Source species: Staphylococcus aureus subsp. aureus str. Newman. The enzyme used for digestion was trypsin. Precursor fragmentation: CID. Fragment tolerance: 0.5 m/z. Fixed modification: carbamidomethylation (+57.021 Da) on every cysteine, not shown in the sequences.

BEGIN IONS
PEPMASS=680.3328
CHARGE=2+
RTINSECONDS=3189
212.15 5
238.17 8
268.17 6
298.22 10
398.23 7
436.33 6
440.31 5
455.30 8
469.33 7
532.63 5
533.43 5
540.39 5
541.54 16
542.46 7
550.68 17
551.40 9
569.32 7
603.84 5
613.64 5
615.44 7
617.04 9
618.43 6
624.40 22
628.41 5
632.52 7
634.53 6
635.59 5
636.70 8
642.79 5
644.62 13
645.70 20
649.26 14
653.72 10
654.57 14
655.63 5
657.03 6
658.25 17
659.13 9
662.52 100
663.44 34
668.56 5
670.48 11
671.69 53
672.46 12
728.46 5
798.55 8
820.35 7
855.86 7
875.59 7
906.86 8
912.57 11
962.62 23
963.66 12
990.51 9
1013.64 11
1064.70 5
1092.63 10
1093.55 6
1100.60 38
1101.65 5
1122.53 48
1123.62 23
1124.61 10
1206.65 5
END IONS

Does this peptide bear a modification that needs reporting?
Yes, it has a heavy SILAC label on K2 and a heavy SILAC label on K11.

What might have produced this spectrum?
TK(+8)CSFEMAELK(+8)
Probability: 0.99

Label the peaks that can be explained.
ion	m/z
b2+	238.17
y2+	268.17
b3+	398.23
b5-NH3+	615.44
b5+	632.52
p-H2O++	671.69
y6+	728.46
y8+	962.62
b9+	1092.63
b9+ iso1	1093.55
y9+	1122.53
y9+ iso1	1123.62